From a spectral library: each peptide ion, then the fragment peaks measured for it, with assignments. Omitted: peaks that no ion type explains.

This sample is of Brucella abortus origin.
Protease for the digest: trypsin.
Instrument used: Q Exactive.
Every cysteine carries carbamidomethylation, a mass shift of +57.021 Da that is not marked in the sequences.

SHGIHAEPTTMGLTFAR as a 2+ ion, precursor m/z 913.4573
209.104 / 0.06 "int. HA", 225.099 / 0.22 "b2", 282.120 / 0.41 "b3", 308.174 / 0.05 "int. HGI", 338.145 / 0.06 "int. HAE"
367.209 / 0.17 "a4", 395.204 / 0.29 "b4", 504.272 / 0.06 "a5", 532.264 / 0.19 "b5", 603.298 / 0.22 "b6"
664.376 / 0.04 "y6", 716.356 / 0.21 "y13(2+)", 732.343 / 0.23 "b7", 801.413 / 0.15 "y15(2+)", 896.469 / 0.04 "y8"
904.457 / 0.07 "p-H2O(2+)", 1077.547 / 0.04 "y10-NH3", 1094.569 / 1.00 "y10", 1223.610 / 0.44 "y11", 1294.652 / 0.61 "y12"
1431.715 / 0.43 "y13", 1601.821 / 0.05 "y15"
Conf.: near certain

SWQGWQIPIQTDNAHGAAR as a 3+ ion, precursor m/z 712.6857
129.067 / 0.02 "int. GA", 159.092 / 0.15 "imm. W", 175.119 / 0.05 "y1", 186.088 / 0.06 "int. QG", 214.156 / 0.09 "int. QI-CO"
216.113 / 0.02 "int. GW-CO", 242.150 / 0.05 "int. QI", 244.108 / 0.13 "int. GW", 246.126 / 0.41 "a2", 256.139 / 0.02 "y5(2+)"
274.119 / 0.34 "b2", 315.146 / 0.21 "int. WQ", 339.204 / 0.13 "int. QIP", 372.167 / 0.39 "int. WQG", 374.216 / 0.13 "y4"
402.177 / 0.06 "b3", 459.199 / 0.10 "b4", 500.225 / 0.07 "int. QGWQ", 511.273 / 0.11 "y5", 511.742 / 0.08 "y10-H2O(2+)"
512.227 / 0.09 "y10-NH3(2+)", 520.746 / 0.12 "y10(2+)", 568.282 / 0.03 "y11-H2O(2+)", 577.287 / 0.03 "y11(2+)", 582.307 / 0.08 "y6"
616.812 / 0.03 "y12-H2O(2+)", 617.301 / 0.07 "y12-NH3(2+)", 625.817 / 0.55 "y12(2+)", 682.358 / 0.13 "y13(2+)", 696.356 / 0.15 "y7"
737.875 / 0.06 "y14-NH3(2+)", 811.383 / 0.14 "y8", 868.422 / 0.02 "b7-H2O", 912.431 / 0.33 "y9", 923.456 / 0.03 "y17-NH3(2+)"
1022.492 / 0.04 "y10-H2O", 1023.475 / 0.09 "y10-NH3", 1040.488 / 0.29 "y10", 1153.564 / 0.07 "y11", 1232.594 / 0.03 "y12-H2O"
1233.599 / 0.06 "y12-NH3", 1250.627 / 1.00 "y12", 1363.696 / 0.07 "y13"
Conf.: near certain